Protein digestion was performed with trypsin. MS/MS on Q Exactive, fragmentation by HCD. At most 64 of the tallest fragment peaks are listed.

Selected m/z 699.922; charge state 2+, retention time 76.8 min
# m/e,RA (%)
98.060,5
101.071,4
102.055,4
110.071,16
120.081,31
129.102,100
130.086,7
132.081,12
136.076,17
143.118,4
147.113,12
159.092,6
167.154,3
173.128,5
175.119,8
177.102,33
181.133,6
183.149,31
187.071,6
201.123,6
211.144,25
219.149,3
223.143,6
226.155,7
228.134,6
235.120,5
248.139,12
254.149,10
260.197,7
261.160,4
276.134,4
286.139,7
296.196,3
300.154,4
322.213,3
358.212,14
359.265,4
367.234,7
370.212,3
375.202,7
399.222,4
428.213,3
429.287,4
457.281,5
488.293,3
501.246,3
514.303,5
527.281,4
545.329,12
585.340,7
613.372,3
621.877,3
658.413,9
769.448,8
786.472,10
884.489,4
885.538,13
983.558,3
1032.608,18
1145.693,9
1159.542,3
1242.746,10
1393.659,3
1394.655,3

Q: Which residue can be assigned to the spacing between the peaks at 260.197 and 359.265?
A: They sit 99.068 apart, and that matches valine (V) (residue mass 99.068).

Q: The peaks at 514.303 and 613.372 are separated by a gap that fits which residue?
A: Between the peaks lies a gap of 99.069, matching valine (V), for which the residue mass is 99.068.

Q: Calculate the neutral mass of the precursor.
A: The neutral mass is 1397.829 Da, from (m/z − 1.00728) × 2.

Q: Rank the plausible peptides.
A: (cam)-VPLFVQIGEVIK - 0.90

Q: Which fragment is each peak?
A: 147.113 y1, 260.197 y2, 359.265 y3, 545.329 y5, 658.413 y6, 786.472 y7, 885.538 y8, 1032.608 y9, 1145.693 y10, 1242.746 y11, 621.877 y11²⁺, 254.149 b2, 367.234 b3, 514.303 b4, 613.372 b5, 130.086 y1-NH3, 769.448 y7-NH3, 129.102 a1, 226.155 a2, 183.149 internal-PL-CO, 187.071 internal-GE, 211.144 internal-PL, 228.134 internal-VQ, 261.160 internal-LF, 286.139 internal-GEV, 300.154 internal-IGE, 358.212 internal-PLF, 375.202 internal-FVQ, 399.222 internal-IGEV, 428.213 internal-QIGE, 457.281 internal-PLFV, 585.340 internal-PLFVQ, 101.071 imm Q, 102.055 imm E, 120.081 imm F

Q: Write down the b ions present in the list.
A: b2, b3, b4 and b5.